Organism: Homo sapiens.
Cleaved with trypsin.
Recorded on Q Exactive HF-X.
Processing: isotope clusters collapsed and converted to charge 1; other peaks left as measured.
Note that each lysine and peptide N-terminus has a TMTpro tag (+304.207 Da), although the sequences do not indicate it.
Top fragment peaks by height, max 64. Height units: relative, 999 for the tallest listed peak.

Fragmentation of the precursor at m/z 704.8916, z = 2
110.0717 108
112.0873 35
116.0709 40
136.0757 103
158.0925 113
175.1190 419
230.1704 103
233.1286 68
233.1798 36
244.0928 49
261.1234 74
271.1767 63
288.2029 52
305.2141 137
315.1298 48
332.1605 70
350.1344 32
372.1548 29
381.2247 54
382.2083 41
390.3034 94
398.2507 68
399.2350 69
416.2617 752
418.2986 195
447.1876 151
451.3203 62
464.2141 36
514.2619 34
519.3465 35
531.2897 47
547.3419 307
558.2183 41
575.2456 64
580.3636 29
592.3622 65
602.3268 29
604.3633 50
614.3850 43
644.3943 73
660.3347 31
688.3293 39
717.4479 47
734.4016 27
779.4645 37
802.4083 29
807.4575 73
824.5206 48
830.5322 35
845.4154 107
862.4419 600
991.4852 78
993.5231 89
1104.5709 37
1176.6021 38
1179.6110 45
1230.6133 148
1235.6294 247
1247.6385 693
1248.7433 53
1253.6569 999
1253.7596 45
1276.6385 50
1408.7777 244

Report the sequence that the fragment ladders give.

Precursor (2+) at m/z 704.8916: neutral mass 1407.769 Da.

y series from the C-terminal end, starting value H2O + H+ (19.018):
y1 175.1190: +156.1012 = R
y2 288.2029: +113.0839 = L/I
y3 416.2617: +128.0588 = Q
y4 531.2897: +115.0280 = D
y5 602.3268: +71.0371 = A
y7 862.4419: +260.1151 = a mass that would fit L/I + M(+15.99), or P + Y
y8 991.4852: +129.0433 = E
The whole peptide (MH+) lies 417.29 above the last y ion, matching L/I with the terminal +304.21

Take a proton (1.007) as the start and read the b series from the N-terminus:
b1 418.2986: +417.2913 = L/I with the terminal +304.21
b2 547.3419: +129.0433 = E
b3 644.3943: +97.0524 = P
b4 807.4575: +163.0632 = Y
b 993.5231: +186.0656 = a mass that would fit W, or A + D, or E + G
Between the last b ion and the whole peptide (MH+ - H2O): 397.24 = a gap (residues unknown)

The peptide that matches is LEPYADQLR, with a calculated mass of 1407.768 Da. The mass differences alone cannot distinguish L from I.

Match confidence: 0.99
Explained peaks: 112.0873 is immonium R-NH3, 136.0757 is immonium Y, 158.0925 is y1-NH3, 175.1190 is y1, 233.1286 is internal-PY-CO, 244.0928 is internal-DQ, 261.1234 is internal-PY, 271.1767 is y2-NH3, 288.2029 is y2, 305.2141 is cleaved tag, 315.1298 is internal-ADQ, 332.1605 is internal-PYA, 350.1344 is internal-YAD, 390.3034 is a1, 398.2507 is y3-H2O, 399.2350 is y3-NH3, 416.2617 is y3, 418.2986 is b1, 447.1876 is internal-PYAD, 514.2619 is y4-NH3, 519.3465 is a2, 531.2897 is y4, 547.3419 is b2, 575.2456 is internal-PYADQ, 602.3268 is y5, 644.3943 is b3, 688.3293 is internal-PYADQL, 779.4645 is a4, 807.4575 is b4, 845.4154 is y7-NH3, 862.4419 is y7, 991.4852 is y8, 993.5231 is b6, 1408.7777 is precursor